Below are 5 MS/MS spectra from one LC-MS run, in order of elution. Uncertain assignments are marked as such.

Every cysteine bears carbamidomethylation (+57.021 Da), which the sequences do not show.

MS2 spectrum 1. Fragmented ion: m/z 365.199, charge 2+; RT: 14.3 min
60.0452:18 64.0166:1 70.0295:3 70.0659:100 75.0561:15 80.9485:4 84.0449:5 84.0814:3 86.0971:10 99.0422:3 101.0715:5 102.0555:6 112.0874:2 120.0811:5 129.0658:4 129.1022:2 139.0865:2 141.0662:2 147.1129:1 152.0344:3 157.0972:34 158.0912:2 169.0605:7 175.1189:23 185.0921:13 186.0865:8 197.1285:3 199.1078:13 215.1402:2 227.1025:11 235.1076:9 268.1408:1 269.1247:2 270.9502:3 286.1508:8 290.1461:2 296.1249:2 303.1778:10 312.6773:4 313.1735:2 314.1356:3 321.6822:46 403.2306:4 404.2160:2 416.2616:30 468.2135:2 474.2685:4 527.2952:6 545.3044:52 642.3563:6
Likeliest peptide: SPAAQAGK
ID confidence: likely
Not ruled out: none
Ions assigned: y1 (147.1129), y4 (403.2306), y5 (474.2685), y6 (545.3044), y7 (642.3563), y7^2 (321.6822), b2 (185.0921), y1-18 (129.1022), a1 (60.0452), a2 (157.0972), int. AG (129.0658), immonium P (70.0659), immonium Q-17 (84.0449), immonium K-17 (84.0814), immonium Q (101.0715)

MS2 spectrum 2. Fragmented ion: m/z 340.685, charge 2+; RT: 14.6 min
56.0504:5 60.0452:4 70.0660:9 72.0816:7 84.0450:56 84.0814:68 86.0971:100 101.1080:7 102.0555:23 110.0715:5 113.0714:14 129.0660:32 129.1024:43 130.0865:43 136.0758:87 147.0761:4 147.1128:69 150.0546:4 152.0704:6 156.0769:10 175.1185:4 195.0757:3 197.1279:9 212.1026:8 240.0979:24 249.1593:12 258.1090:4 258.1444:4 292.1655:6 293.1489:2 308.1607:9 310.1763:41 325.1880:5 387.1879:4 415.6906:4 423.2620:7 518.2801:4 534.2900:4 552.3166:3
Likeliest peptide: unknown

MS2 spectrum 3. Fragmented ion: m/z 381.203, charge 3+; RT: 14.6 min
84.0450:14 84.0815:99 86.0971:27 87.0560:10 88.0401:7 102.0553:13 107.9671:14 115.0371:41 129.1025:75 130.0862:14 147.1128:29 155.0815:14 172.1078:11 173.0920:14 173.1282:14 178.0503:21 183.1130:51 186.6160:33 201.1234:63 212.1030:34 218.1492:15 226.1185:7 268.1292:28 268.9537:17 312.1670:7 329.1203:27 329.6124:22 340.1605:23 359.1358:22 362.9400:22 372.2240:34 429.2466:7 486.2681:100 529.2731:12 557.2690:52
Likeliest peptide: KEAGGGGVGGPGAK
ID confidence: very likely
Not ruled out: none
Explained intensity: 61%
Backbone bonds with an ion: 6 of 13
Source protein: SERPINE1 mRNA-binding protein 1 (SERBP1, Q8NC51)
Protein's organism: Homo sapiens
Ions assigned: y1 (147.1128), y2 (218.1492), y4 (372.2240), y4^2 (186.6160), y5 (429.2466), y6 (486.2681), b7 (557.2690), y1-18 (129.1025), y1-17 (130.0862), y2-17 (201.1234), a7 (529.2731), int. GGP (212.1030), int. PGA (226.1185), immonium E-18 (84.0450), immonium K-17 (84.0815), immonium E (102.0553)

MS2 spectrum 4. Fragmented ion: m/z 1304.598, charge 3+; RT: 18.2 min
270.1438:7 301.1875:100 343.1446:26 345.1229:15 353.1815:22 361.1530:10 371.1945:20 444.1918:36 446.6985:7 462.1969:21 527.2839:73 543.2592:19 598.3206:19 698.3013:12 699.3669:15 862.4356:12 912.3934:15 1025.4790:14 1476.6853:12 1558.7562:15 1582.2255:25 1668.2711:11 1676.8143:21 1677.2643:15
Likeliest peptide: VTCTVSTPDGAELDVDVVENHDGTFDIYYTAPEPGK
ID confidence: very likely
Not ruled out: none
Explained intensity: 76%
Backbone bonds with an ion: 10 of 35
Source protein: Filamin-C (FLNC, Q14315)
Protein's organism: Homo sapiens
Ions assigned: y3 (301.1875), y5 (527.2839), y6 (598.3206), y7 (699.3669), y8 (862.4356), y9 (1025.4790), y14 (1558.7562), y29^2 (1582.2255), b3 (361.1530), b4 (462.1969), b3-18 (343.1446), b4-18 (444.1918), b5-18 (543.2592), int. TAP (270.1438), int. GAEL (371.1945)

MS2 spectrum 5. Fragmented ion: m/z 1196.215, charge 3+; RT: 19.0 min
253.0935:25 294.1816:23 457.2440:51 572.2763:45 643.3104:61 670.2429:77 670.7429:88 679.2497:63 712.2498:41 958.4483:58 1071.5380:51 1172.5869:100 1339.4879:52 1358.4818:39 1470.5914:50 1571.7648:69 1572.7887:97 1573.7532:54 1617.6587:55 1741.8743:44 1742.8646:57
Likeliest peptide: unidentified

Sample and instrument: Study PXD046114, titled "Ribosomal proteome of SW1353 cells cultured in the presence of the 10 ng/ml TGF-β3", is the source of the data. Species sampled: Homo sapiens. Sample details: strain: SW1353; material: isolated ribosomes (cytoplasmic fraction); treatment: control (medium refresh); time: 3 days; medium: DMEM high glucose with 10% fetal calf serum; extract: sucrose cushion ribosome pellet. Peptides were produced with trypsin as the protease. The instrument was Q Exactive HF.